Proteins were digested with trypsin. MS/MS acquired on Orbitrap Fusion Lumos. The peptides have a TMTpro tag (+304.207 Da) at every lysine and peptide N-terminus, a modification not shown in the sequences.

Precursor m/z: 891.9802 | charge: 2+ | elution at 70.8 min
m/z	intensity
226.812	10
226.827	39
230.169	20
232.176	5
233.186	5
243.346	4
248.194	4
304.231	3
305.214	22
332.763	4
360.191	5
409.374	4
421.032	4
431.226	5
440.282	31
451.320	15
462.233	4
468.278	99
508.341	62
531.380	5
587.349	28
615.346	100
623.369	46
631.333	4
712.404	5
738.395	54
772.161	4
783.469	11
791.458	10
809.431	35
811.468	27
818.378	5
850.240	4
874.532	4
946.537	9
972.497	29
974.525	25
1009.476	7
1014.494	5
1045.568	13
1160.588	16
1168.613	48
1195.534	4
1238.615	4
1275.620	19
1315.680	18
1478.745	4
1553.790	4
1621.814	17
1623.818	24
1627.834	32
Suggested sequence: YFPVYAN[Deamidated]DGK
Chance of being right: 99%
Mods: deamidation on N7; Cleavages seen: 9 of 9; Measured neutral mass: 1781.946 Da
Assignments:
615.346,b2+
468.278,b1+
508.341,y2+
738.395,y4+
1168.613,y8+
623.369,y3+
809.431,y5+
440.282,a1+
972.497,y6+
587.349,a2+
811.468,b4+
974.525,b5+
305.214,intact tag
1275.620,b8+
1315.680,y9+
1160.588,b7+
451.320,y1+
1045.568,b6+
783.469,a4+
946.537,a5+
431.226,int PVYA
712.404,b3+
360.191,int PVY